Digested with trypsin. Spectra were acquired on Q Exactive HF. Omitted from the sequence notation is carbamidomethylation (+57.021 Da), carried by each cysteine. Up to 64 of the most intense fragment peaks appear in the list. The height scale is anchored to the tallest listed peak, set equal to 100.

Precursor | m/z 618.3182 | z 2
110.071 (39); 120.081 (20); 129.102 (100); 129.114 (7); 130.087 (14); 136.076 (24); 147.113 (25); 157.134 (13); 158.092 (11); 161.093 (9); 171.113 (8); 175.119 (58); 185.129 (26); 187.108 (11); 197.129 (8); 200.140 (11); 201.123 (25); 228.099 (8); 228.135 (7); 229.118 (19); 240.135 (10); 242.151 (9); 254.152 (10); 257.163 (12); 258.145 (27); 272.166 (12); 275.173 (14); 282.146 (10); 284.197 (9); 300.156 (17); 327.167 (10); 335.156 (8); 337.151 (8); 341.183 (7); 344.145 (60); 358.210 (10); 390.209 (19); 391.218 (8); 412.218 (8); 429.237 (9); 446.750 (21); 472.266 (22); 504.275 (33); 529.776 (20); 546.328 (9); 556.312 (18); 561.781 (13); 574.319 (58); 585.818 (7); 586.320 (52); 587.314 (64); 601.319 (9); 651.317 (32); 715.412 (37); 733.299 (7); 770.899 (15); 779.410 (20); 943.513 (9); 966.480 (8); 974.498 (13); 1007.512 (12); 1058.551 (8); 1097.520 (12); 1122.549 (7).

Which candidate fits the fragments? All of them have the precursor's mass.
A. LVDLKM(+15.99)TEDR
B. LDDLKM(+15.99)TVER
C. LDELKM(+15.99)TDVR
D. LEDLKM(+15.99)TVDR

It is B, LDDLKM(+15.99)TVER.

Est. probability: 0.99
Interpreted peaks: imm(R) 129.114 | y1-NH3 158.092 | y1 175.119 | a2 201.123 | b2 229.118 | b3 344.145 | y6-CH4SO²⁺ 358.210 | y6²⁺ 390.209 | y7²⁺ 446.750 | y4 504.275 | y9-CH4SO²⁺ 529.776 | y9²⁺ 561.781 | prec-CH4SO²⁺ 586.320 | y5-CH4SO 587.314 | y5 651.317 | y6-CH4SO 715.412 | y6 779.410 | y8 1007.512 | y9-CH4SO 1058.551 | y9 1122.549